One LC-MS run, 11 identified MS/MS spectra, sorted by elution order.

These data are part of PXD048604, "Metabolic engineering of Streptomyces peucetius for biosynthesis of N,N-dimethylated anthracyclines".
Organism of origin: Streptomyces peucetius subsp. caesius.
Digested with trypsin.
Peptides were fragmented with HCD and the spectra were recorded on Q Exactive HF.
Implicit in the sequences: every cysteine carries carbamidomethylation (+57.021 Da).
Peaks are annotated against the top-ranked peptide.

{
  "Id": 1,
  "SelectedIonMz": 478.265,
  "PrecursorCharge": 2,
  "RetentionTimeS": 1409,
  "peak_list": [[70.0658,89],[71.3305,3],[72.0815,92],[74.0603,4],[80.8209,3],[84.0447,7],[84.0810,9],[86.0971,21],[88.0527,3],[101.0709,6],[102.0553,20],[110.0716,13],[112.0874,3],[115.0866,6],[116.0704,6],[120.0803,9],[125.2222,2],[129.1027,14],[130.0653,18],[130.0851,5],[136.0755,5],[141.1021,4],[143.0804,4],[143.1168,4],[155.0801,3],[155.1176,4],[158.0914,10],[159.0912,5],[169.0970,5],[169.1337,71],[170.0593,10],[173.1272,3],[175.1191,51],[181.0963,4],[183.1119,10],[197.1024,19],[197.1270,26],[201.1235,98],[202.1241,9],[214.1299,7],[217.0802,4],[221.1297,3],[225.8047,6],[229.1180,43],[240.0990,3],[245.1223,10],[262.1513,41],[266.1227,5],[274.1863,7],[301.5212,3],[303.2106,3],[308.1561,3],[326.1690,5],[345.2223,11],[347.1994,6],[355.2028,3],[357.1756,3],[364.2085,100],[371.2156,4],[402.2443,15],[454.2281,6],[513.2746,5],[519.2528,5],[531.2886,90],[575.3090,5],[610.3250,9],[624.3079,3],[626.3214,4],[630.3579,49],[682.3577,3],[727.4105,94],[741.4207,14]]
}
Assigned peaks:
m/z 175.1191: y1 +R
m/z 274.1863: y2 +V
m/z 402.2443: y3 +Q
m/z 531.2886: y4 +E
m/z 630.3579: y5 +V
m/z 727.4105: y6 +P
m/z 364.2085: y6++
m/z 229.1180: b2 +VE
m/z 326.1690: b3 +P
m/z 158.0914: y1-NH3
m/z 513.2746: y4-H2O
m/z 355.2028: y6-H2O++
m/z 201.1235: a2
m/z 169.1337: internal PV-CO
m/z 197.1270: internal PV
m/z 357.1756: internal VEQ
m/z 454.2281: internal PVEQ
m/z 70.0658: Imm-P
m/z 72.0815: Imm-V
m/z 84.0447: Imm-E-H2O
m/z 101.0709: Imm-Q
m/z 102.0553: Imm-E
m/z 112.0874: Imm-R-NH3
Proposed peptide: VEPVEQVR (high)

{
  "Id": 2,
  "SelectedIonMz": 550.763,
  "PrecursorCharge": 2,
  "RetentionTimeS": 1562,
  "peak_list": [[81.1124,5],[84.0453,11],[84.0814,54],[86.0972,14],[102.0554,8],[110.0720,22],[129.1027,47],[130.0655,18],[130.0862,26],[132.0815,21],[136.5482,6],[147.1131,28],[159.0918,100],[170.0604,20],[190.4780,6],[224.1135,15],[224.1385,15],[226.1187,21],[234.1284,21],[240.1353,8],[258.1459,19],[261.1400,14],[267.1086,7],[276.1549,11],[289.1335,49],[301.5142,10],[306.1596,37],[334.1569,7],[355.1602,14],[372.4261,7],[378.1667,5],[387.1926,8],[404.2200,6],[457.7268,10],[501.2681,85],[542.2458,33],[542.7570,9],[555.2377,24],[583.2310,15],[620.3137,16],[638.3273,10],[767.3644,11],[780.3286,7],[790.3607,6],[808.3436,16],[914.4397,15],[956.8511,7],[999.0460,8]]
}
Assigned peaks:
m/z 147.1131: y1 +K
m/z 276.1549: y2 +E
m/z 404.2200: y3 +Q
m/z 501.2681: y4 +P
m/z 638.3273: y5 +H
m/z 767.3644: y6 +E
m/z 914.4397: y7 +F
m/z 457.7268: y7++
m/z 334.1569: b2 +WF
m/z 129.1027: y1-H2O
m/z 130.0862: y1-NH3
m/z 258.1459: y2-H2O
m/z 387.1926: y3-NH3
m/z 620.3137: y5-H2O
m/z 808.3436: b6-NH3
m/z 306.1596: a2
m/z 542.2458: parent-NH3++
m/z 226.1187: internal PQ
m/z 267.1086: internal EH
m/z 355.1602: internal PQE
m/z 84.0453: Imm-E-H2O
m/z 84.0814: Imm-K-NH3
m/z 102.0554: Imm-E
m/z 110.0720: Imm-H
m/z 159.0918: Imm-W
Proposed peptide: WFEHPQEK (high)

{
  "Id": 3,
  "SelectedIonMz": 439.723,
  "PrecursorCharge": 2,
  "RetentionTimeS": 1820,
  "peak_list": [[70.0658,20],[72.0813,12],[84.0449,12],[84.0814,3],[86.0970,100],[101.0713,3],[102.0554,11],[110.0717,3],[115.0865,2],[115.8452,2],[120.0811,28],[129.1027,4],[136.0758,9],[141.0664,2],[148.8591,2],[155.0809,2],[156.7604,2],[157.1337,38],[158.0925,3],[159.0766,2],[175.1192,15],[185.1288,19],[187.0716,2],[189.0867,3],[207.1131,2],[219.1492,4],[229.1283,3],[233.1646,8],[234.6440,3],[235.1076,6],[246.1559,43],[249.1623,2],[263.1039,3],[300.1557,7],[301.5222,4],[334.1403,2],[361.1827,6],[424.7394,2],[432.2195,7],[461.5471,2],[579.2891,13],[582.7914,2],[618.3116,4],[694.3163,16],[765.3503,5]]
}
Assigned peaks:
m/z 175.1192: y1 +R
m/z 246.1559: y2 +A
m/z 361.1827: y3 +D
m/z 432.2195: y4 +A
m/z 579.2891: y5 +F
m/z 694.3163: y6 +D
m/z 765.3503: y7 +A
m/z 185.1288: b2 +LA
m/z 300.1557: b3 +D
m/z 158.0925: y1-NH3
m/z 229.1283: y2-NH3
m/z 157.1337: a2
m/z 159.0766: internal AD-CO
m/z 187.0716: internal AD
m/z 235.1076: internal DF-CO
m/z 263.1039: internal DF
m/z 334.1403: internal ADF
m/z 86.0970: Imm-L/I
m/z 120.0811: Imm-F
Proposed peptide: LADFADAR (high)

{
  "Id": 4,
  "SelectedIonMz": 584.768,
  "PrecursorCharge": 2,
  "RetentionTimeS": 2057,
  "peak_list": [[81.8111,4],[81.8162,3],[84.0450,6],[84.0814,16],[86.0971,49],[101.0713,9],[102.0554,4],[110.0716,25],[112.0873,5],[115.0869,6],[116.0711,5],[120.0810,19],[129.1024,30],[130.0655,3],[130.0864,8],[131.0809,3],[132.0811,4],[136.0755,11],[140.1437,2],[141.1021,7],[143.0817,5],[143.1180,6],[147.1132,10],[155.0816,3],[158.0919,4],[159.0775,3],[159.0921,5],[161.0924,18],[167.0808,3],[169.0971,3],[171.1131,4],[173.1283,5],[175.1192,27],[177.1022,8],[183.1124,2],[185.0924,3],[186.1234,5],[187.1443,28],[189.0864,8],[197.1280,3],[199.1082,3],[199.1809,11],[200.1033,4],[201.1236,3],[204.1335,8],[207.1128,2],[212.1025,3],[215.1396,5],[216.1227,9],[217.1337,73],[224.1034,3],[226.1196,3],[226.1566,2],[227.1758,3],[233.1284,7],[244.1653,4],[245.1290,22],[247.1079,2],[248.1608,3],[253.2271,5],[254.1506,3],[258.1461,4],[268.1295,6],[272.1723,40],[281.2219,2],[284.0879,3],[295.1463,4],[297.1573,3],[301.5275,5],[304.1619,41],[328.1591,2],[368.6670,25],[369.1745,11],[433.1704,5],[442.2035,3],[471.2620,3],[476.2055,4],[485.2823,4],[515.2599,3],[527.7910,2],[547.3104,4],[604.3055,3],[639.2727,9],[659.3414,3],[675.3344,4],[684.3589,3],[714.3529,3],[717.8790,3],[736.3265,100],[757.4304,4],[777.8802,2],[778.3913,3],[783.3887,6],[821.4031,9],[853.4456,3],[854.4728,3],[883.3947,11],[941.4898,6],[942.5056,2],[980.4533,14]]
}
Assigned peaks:
m/z 175.1192: y1 +R
m/z 304.1619: y2 +E
m/z 476.2055: y4 +GD
m/z 639.2727: y5 +Y
m/z 736.3265: y6 +P
m/z 368.6670: y6++
m/z 883.3947: y7 +F
m/z 442.2035: y7++
m/z 980.4533: y8 +P
m/z 189.0864: b2 +TS
m/z 158.0919: y1-NH3
m/z 268.1295: b3-H2O
m/z 161.0924: a2
m/z 258.1461: a3
m/z 433.1704: internal PYGD
m/z 84.0450: Imm-E-H2O
m/z 102.0554: Imm-E
m/z 112.0873: Imm-R-NH3
m/z 120.0810: Imm-F
m/z 136.0755: Imm-Y
Proposed peptide: TSPFPYGDER (high)

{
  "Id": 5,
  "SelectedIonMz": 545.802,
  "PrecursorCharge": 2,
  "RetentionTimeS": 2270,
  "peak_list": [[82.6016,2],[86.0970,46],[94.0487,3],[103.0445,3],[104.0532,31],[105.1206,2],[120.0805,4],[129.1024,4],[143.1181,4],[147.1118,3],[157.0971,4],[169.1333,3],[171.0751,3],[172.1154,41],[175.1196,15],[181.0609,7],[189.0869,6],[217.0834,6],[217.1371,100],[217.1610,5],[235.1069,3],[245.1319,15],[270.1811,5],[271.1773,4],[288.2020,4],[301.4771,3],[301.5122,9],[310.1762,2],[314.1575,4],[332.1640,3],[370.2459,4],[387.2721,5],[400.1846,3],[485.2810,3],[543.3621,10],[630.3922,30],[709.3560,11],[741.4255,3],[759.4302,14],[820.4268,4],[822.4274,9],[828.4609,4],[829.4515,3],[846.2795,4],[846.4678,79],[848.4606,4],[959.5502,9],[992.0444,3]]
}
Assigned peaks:
m/z 175.1196: y1 +R
m/z 288.2020: y2 +L
m/z 387.2721: y3 +V
m/z 543.3621: y5 +GV
m/z 630.3922: y6 +S
m/z 759.4302: y7 +E
m/z 846.4678: y8 +S
m/z 959.5502: y9 +L
m/z 245.1319: b2 +ML
m/z 332.1640: b3 +S
m/z 271.1773: y2-NH3
m/z 370.2459: y3-NH3
m/z 741.4255: y7-H2O
m/z 828.4609: y8-H2O
m/z 829.4515: y8-NH3
m/z 314.1575: b3-H2O
m/z 217.1371: a2
m/z 129.1024: internal GV-CO
m/z 157.0971: internal GV
m/z 189.0869: internal SE-CO
m/z 217.0834: internal SE
m/z 86.0970: Imm-L/I
m/z 104.0532: Imm-M
Proposed peptide: MLSESGVVLR (high)

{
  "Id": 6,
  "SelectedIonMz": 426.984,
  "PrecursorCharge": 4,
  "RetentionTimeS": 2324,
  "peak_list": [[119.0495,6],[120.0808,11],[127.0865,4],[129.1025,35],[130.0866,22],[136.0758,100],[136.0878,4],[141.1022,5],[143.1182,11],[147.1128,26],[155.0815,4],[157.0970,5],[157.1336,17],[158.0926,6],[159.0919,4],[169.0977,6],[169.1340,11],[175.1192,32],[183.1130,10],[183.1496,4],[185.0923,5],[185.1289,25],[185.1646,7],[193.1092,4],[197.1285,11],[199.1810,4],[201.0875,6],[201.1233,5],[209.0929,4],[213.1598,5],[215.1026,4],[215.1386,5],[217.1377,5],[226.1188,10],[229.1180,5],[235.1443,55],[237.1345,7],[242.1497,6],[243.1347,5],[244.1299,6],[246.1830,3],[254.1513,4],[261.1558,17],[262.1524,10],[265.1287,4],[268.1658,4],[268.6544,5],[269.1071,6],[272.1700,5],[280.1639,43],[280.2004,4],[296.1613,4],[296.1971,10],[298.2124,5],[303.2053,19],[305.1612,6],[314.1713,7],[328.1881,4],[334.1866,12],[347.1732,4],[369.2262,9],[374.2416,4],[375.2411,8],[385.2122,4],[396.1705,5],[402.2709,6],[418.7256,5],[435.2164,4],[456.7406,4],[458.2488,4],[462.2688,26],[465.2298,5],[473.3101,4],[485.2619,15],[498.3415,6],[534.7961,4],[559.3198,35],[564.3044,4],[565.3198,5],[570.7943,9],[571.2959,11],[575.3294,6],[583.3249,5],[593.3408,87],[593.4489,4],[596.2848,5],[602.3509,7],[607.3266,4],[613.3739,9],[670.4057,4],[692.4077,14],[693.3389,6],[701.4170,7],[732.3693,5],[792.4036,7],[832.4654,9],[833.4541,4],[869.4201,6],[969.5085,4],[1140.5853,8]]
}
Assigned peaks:
m/z 147.1128: y1 +K
m/z 246.1830: y2 +V
m/z 303.2053: y3 +G
m/z 402.2709: y4 +V
m/z 565.3198: b5
m/z 456.7406: b8++ +PSY
m/z 1140.5853: b10 +LD
m/z 570.7943: b10++
m/z 435.2164: b11+++ +Y
m/z 129.1025: y1-H2O
m/z 130.0866: y1-NH3
m/z 155.0815: b2-H2O
m/z 254.1513: b3-H2O
m/z 732.3693: b7-NH3
m/z 693.3389: b12-NH3++
m/z 136.0758: Imm-Y
m/z 571.2959: b10++ 13C
Proposed peptide: ATVHRPSYLDYVGVK (high)
Likely interfering peptide: IPVHMVEVINK (3+), giving y2 261.1558, y3 374.2416, y4 473.3101, y5 602.3509, y6 701.4170, y7 832.4654

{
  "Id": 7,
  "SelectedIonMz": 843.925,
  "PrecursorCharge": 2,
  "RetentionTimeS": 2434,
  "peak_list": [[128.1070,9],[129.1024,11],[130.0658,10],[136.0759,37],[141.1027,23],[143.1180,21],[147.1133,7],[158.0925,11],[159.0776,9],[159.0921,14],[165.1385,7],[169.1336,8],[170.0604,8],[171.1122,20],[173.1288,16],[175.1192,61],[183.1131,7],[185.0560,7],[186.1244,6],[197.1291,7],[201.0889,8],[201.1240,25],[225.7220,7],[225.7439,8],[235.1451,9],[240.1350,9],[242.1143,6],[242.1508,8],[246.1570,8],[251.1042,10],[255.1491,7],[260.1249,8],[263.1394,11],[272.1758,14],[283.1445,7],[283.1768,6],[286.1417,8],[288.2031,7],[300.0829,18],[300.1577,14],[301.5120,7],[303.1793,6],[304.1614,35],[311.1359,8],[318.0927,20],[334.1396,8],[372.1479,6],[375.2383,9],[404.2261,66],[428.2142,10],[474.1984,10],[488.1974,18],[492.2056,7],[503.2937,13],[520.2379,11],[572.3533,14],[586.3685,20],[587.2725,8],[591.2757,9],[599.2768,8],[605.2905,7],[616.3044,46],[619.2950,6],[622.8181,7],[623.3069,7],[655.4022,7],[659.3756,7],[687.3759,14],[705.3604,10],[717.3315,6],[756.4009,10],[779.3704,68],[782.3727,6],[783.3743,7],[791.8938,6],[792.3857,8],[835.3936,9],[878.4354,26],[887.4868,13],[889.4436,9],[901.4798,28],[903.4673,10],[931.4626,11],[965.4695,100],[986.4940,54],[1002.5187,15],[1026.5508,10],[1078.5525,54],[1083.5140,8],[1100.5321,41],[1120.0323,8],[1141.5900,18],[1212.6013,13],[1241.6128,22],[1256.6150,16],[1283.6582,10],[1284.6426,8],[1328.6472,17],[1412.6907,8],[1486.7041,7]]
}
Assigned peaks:
m/z 175.1192: y1 +R
m/z 246.1570: y2 +A
m/z 404.2261: y4 +GT
m/z 616.3044: y6 +PD
m/z 779.3704: y7 +Y
m/z 878.4354: y8 +V
m/z 965.4695: y9 +S
m/z 1078.5525: y10 +I
m/z 1241.6128: y11 +Y
m/z 1328.6472: y12 +S
m/z 1486.7041: y14 +GT
m/z 201.1240: b2 +VT
m/z 158.0925: y1-NH3
m/z 599.2768: y6-NH3
m/z 183.1131: b2-H2O
m/z 240.1350: b3-H2O
m/z 428.2142: b5-H2O
m/z 591.2757: b6-H2O
m/z 173.1288: a2
m/z 159.0776: internal TG
m/z 235.1451: internal VY-CO
m/z 242.1143: internal TGT-H2O
m/z 251.1042: internal SY
m/z 260.1249: internal TGT
m/z 263.1394: internal VY
m/z 136.0759: Imm-Y
Proposed peptide: VTGTSYISVYPDGTAR (high)

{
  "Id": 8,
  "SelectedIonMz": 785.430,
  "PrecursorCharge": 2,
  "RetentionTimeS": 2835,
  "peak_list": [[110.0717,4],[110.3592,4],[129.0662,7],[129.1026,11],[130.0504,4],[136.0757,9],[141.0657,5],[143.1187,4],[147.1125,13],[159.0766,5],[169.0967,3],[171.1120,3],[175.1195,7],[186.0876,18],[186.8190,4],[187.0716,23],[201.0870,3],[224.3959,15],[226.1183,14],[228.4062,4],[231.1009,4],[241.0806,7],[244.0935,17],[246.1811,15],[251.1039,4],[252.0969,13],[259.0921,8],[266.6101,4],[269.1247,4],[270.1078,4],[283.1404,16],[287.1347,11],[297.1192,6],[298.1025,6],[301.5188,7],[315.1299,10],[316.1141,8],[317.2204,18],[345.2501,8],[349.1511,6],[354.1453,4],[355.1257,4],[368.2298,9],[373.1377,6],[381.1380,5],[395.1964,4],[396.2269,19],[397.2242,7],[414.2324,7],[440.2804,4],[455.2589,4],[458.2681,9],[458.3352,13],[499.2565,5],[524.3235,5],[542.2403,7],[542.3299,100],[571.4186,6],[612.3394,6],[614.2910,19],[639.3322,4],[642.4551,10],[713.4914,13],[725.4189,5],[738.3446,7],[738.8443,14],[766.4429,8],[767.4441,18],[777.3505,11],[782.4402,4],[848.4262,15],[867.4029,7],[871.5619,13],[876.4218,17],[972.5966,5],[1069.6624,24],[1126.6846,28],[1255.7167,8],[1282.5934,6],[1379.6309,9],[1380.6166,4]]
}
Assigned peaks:
m/z 147.1125: y1 +K
m/z 246.1811: y2 +V
m/z 345.2501: y3 +V
m/z 458.3352: y4 +L
m/z 571.4186: y5 +I
m/z 642.4551: y6 +A
m/z 713.4914: y7 +A
m/z 871.5619: y9 +SA
m/z 1069.6624: y11 +PT
m/z 1126.6846: y12 +G
m/z 1255.7167: y13 +E
m/z 129.0662: b2 +AG
m/z 186.0876: b3 +G
m/z 315.1299: b4 +E
m/z 129.1026: y1-H2O
m/z 297.1192: b4-H2O
m/z 287.1347: a4
m/z 244.0935: internal GGE
m/z 298.1025: internal GEE-H2O
m/z 316.1141: internal GEE
m/z 373.1377: internal GGEE
Proposed peptide: AGGEEGPTSAAAILVVK (high)

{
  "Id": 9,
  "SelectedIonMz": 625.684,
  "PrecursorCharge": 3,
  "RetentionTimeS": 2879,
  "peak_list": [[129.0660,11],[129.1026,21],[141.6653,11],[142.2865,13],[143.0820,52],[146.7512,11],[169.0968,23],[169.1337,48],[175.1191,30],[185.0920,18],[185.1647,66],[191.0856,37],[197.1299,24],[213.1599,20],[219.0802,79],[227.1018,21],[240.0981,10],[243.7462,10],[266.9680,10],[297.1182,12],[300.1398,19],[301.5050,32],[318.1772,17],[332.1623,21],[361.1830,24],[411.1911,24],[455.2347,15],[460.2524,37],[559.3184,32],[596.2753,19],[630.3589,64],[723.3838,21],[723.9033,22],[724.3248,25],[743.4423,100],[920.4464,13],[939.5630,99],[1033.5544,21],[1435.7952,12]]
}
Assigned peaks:
m/z 175.1191: y1 +R
m/z 361.1830: y3 +GE
m/z 460.2524: y4 +V
m/z 559.3184: y5 +V
m/z 630.3589: y6 +A
m/z 743.4423: y7 +I
m/z 939.5630: y9 +PV
m/z 213.1599: b2 +VL
m/z 185.1647: a2
m/z 169.1337: internal PV-CO
m/z 185.0920: internal PS
m/z 197.1299: internal PV
m/z 227.1018: internal PE
m/z 411.1911: internal PSPE
Proposed peptide: VLPSPEGQQPVIAVVGER (fairly high)

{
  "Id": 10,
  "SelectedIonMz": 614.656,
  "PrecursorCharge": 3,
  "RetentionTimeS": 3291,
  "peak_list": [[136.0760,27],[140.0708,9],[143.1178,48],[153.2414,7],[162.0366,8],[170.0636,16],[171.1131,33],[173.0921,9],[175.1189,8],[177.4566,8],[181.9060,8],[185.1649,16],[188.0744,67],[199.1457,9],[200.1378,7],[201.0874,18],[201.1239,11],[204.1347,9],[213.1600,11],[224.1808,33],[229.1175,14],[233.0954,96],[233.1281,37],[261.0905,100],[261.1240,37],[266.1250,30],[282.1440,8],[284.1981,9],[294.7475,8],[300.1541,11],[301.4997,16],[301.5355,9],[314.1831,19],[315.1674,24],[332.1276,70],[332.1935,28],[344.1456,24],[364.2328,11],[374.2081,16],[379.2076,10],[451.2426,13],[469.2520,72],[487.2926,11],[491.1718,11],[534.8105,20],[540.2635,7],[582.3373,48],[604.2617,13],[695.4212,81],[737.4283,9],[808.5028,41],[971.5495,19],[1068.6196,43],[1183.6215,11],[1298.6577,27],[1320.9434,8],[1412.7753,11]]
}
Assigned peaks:
m/z 204.1347: y2 +GK
m/z 332.1935: y3 +Q
m/z 469.2520: y4 +H
m/z 582.3373: y5 +I
m/z 695.4212: y6 +L
m/z 808.5028: y7 +I
m/z 1068.6196: y9 +PY
m/z 534.8105: y9++
m/z 261.0905: b2 +ME
m/z 332.1276: b3 +A
m/z 314.1831: y3-H2O
m/z 315.1674: y3-NH3
m/z 451.2426: y4-H2O
m/z 233.0954: a2
m/z 143.1178: internal AV-CO
m/z 171.1131: internal AV
m/z 173.0921: internal EA-CO
m/z 185.1649: internal VL-CO
m/z 201.0874: internal EA
m/z 201.1239: internal LD-CO
m/z 213.1600: internal VL
m/z 229.1175: internal LD
m/z 233.1281: internal PY-CO
m/z 261.1240: internal PY
m/z 266.1250: internal HQ
m/z 282.1440: internal EAV-H2O
m/z 284.1981: internal AVL
m/z 300.1541: internal EAV
m/z 344.1456: internal LDD
m/z 364.2328: internal LIH
m/z 374.2081: internal PYI
m/z 379.2076: internal IHQ
m/z 487.2926: internal PYIL
m/z 136.0760: Imm-Y
Proposed peptide: MEAVLDDPYILIHQGK (high)

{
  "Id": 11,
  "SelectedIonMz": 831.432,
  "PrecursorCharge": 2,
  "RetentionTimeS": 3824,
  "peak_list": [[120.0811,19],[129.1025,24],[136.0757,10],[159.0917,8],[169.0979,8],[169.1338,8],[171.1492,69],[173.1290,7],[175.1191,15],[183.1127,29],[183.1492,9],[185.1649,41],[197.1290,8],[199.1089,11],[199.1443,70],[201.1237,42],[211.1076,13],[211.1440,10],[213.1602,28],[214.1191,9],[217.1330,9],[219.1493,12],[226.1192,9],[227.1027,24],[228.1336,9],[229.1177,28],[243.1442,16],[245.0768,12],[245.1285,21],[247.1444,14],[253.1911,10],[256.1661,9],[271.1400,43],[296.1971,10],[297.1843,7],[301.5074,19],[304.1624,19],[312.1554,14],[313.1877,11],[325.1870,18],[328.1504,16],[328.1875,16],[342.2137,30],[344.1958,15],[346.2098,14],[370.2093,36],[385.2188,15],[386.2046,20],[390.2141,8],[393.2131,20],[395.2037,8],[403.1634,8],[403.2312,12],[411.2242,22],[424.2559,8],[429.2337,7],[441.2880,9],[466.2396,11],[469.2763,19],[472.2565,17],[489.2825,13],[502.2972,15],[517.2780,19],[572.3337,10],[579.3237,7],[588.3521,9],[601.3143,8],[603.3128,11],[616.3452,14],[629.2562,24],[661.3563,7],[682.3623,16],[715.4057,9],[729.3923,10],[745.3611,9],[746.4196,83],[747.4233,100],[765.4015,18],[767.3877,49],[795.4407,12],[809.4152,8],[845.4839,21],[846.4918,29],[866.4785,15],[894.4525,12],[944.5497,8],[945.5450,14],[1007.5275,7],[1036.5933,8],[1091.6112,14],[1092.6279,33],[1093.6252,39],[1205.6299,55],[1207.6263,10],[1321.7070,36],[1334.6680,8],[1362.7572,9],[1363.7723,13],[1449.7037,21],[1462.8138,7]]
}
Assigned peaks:
m/z 175.1191: y1 +R
m/z 395.2037: y3 +GY
m/z 466.2396: y4 +A
m/z 579.3237: y5 +L
m/z 765.4015: y6 +W
m/z 894.4525: y7 +E
m/z 1007.5275: y8 +L
m/z 1205.6299: y10 +PT
m/z 603.3128: y10++
m/z 1334.6680: y11 +E
m/z 1449.7037: y12 +D
m/z 213.1602: b2 +IV
m/z 328.1875: b3 +D
m/z 185.1649: a2
m/z 136.0757: Imm-Y
m/z 159.0917: Imm-W
Proposed peptide: IVDEPTLEWLAGYR (fairly high)
Likely interfering peptide: VVVGGGVFVVPFVQQK (2+), giving b2 199.1443, y3 403.2312, b6 469.2763, y4 502.2972, y6 746.4196, y7 845.4839, y8 944.5497